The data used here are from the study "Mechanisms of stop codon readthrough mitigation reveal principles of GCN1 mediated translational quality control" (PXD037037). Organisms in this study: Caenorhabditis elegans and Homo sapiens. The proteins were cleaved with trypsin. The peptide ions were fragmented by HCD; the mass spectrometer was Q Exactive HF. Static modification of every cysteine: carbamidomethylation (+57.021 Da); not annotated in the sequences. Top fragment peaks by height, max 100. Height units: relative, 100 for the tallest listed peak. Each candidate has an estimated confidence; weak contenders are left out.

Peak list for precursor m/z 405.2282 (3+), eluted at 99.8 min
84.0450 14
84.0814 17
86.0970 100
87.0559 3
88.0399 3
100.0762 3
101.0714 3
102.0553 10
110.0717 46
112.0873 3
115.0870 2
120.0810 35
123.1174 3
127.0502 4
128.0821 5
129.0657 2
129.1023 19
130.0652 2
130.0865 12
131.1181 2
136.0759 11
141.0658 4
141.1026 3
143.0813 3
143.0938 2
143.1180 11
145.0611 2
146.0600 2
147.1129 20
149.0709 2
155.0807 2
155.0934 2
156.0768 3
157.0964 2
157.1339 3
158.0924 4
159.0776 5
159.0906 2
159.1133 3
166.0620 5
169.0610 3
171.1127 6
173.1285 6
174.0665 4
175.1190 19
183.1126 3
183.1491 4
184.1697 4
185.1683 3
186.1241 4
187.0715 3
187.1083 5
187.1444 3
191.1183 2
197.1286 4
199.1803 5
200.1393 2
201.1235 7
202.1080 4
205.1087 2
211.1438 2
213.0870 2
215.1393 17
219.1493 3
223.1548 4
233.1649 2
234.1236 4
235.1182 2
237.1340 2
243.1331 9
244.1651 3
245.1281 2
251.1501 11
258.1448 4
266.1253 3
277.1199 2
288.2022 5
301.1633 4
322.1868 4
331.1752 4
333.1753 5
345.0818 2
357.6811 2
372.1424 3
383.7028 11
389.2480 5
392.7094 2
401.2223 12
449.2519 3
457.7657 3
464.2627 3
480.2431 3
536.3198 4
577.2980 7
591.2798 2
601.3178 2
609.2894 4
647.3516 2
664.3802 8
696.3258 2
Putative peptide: EGLLHQFTLR, secure, 99%
Mods: none | Elemental formula: C55H88N16O15 | Theoretical neutral mass: 1212.6615 Da | Error: +1.0 ppm | Cleavages seen: 8 of 9 | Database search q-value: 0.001 | Measured neutral mass: 1212.663 Da
Labelled peaks: imm(L/I) = 86.10 | imm(H) = 110.07 | imm(F) = 120.08 | y1 = 175.12 | int TL = 215.14 | imm(E-18) = 84.05 | y6(2+) = 401.22 | int LH = 251.15 | int GL-28 = 143.12 | a1 = 102.06 | y5 = 664.38 | int GL = 171.11 | y3 = 389.25 | a2 = 159.08 | y2 = 288.20 | int TL-18 = 197.13 | y4 = 536.32 | y1-17 = 158.09 | y3-18(2+) = 186.12 | int LH-28 = 223.15 | imm(Q) = 101.07 | imm(R-17) = 112.09 | y7(2+) = 457.77 | int TL-28 = 187.14 | b2-18 = 169.06 | b2 = 187.07 | y7-17(2+) = 449.25 | int HQ = 266.13 | y5-17 = 647.35 | y6-17(2+) = 392.71